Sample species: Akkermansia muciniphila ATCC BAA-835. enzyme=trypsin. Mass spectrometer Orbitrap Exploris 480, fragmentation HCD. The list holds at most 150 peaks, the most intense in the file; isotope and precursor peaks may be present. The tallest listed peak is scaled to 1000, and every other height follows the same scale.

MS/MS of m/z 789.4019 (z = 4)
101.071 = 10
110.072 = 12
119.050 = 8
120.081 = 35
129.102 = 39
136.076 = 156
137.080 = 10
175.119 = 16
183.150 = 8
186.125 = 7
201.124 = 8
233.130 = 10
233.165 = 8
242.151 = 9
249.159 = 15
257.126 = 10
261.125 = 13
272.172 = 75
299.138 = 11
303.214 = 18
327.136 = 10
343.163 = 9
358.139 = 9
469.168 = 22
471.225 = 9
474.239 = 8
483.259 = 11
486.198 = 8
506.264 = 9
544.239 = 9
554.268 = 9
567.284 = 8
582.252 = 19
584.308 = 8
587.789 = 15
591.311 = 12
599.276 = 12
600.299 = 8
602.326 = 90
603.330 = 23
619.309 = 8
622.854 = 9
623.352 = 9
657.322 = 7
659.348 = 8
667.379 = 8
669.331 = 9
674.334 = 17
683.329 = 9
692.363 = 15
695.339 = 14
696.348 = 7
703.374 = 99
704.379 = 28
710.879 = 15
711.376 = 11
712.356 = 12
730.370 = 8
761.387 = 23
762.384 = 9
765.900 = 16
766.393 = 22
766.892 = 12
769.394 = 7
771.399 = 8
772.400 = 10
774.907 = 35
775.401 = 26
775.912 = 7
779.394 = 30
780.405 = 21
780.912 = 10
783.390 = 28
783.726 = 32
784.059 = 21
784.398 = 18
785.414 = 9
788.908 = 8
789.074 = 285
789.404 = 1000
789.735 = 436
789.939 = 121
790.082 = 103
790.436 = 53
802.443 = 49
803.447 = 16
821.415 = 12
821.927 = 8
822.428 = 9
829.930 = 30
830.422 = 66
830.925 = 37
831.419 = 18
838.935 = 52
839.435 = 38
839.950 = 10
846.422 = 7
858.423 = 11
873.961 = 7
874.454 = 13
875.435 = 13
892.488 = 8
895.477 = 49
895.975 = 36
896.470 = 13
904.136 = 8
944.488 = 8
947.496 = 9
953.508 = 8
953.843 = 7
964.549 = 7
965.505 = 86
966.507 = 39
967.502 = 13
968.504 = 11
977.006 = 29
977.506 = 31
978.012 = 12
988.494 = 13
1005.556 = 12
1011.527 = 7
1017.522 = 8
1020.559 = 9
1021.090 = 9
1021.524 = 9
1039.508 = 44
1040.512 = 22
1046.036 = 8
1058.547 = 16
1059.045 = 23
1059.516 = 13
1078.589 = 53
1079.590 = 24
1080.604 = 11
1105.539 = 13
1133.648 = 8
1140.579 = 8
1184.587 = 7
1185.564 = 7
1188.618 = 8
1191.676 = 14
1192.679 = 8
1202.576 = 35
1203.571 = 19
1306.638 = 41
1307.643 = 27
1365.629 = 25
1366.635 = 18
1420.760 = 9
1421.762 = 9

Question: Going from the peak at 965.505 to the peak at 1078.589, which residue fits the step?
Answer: Observed difference: 113.084. Matching residue: leucine or isoleucine (L/I). Residue mass: 113.084.

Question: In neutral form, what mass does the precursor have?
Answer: The calculation (m/z − 1.00728) × 4 returns 3153.578 Da.

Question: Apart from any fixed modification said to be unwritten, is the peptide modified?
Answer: No, none to report.

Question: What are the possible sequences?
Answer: SKDLFTSPYYYIQQNDIIYVTPSDRK - 0.99

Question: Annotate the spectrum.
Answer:
303.214,y2
602.326,y5
703.374,y6
802.443,y7
965.505,y8
483.259,y8 2+
1078.589,y9
1191.676,y10
1420.760,y12
710.879,y12 2+
774.907,y13 2+
838.935,y14 2+
895.477,y15 2+
977.006,y16 2+
1058.547,y17 2+
591.311,b5
692.363,b6
779.394,b7
1039.508,b9
1202.576,b10
1365.629,b11
683.329,b11 2+
129.102,y1-H2O
785.414,y7-NH3
947.496,y8-H2O
765.900,y13-H2O 2+
766.393,y13-NH3 2+
829.930,y14-H2O 2+
830.422,y14-NH3 2+
761.387,b7-H2O
789.404,prec 4+
201.124,int. VT
233.130,int. PY-CO
242.151,int. IQ
257.126,int. QQ
261.125,int. PY
299.138,int. YY-CO
327.136,int. YY
343.163,int. NDI
358.139,int. QND
486.198,int. QQND
101.071,immonium Q
120.081,immonium F
136.076,immonium Y
137.080,immonium Y 13C
603.330,y5 13C
704.379,y6 13C
711.376,y12 2+ 13C
762.384,b7-H2O 13C
766.892,y13-NH3 2+ 13C
775.401,y13 2+ 13C
780.405,b7 13C
803.447,y7 13C
830.925,y14-NH3 2+ 13C
831.419,y14-NH3 2+ 13C2
839.435,y14 2+ 13C
895.975,y15 2+ 13C
896.470,y15 2+ 13C2
966.507,y8 13C
967.502,y8 13C2
968.504,y8 13C3
977.506,y16 2+ 13C
978.012,y16 2+ 13C2
1040.512,b9 13C
1059.045,y17 2+ 13C
1079.590,y9 13C
1192.679,y10 13C
1203.571,b10 13C
1366.635,b11 13C
1421.762,y12 13C

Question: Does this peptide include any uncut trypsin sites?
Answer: 2, C-terminal to K2 and R25.

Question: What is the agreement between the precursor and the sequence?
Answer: From the calculated m/z, 789.3987, an error of +4.0 ppm follows.

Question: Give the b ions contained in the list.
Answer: b5, b6, b7, b9, b10 and b11.

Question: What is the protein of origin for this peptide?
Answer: Polysaccharide export protein (Amuc_2077, B2UPB5), residues 206 to 231.